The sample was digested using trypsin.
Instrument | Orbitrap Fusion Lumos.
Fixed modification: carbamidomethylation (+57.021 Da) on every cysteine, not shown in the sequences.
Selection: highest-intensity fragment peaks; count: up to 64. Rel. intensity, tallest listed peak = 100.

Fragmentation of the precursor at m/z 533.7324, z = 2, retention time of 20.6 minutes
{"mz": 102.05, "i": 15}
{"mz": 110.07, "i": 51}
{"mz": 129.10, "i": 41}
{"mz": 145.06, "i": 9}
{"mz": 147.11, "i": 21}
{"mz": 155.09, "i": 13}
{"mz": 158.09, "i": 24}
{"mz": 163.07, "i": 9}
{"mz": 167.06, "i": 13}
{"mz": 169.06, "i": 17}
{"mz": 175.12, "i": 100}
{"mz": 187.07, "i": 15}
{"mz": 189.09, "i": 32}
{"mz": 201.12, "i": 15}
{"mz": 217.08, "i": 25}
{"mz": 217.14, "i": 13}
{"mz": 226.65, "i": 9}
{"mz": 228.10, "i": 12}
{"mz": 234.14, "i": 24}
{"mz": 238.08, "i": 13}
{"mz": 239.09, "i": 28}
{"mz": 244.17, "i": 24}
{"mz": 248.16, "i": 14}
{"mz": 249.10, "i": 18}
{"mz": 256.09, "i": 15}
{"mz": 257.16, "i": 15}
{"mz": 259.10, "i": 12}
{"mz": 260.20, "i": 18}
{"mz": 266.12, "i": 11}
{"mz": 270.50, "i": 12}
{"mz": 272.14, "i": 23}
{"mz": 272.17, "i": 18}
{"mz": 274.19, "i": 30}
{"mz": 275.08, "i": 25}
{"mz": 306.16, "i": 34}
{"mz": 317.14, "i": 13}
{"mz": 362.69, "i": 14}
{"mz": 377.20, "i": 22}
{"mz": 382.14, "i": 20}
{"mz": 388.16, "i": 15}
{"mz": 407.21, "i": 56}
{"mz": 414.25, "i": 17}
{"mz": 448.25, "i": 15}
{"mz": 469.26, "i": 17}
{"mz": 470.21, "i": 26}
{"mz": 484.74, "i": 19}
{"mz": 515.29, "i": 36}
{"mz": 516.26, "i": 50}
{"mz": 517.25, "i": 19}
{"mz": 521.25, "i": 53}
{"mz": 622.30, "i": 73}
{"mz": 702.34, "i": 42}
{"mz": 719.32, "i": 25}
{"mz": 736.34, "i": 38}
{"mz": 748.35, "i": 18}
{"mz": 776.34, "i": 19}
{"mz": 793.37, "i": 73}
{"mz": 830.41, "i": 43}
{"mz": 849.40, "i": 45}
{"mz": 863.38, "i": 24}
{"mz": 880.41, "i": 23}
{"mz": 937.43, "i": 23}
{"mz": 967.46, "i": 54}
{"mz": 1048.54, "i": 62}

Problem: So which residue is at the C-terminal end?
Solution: Arginine, written R.

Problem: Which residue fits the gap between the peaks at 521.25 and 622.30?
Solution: Peak-to-peak difference 101.05; matches threonine (T), residue mass 101.05.

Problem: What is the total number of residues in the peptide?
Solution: The peptide has 10 residues.

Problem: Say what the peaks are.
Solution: y1 +R 175.12, y2 +M 306.16, y3 +T 407.21, y4 +N 521.25, y5 +T 622.30, y6 +N 736.34, y7 +G 793.37, y9 +GS 937.43, b2 +EG 187.07, y1-NH3 158.09, y6-NH3 719.32, y7-NH3 776.34, y8-NH3 863.38, b2-H2O 169.06, b3-H2O 256.09, a1 102.05

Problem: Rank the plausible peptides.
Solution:
1. EGSGNTNTMR 99%

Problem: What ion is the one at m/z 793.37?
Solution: m/z 793.37 is y7: the last 7 residues (GNTNTMR), charge 1+.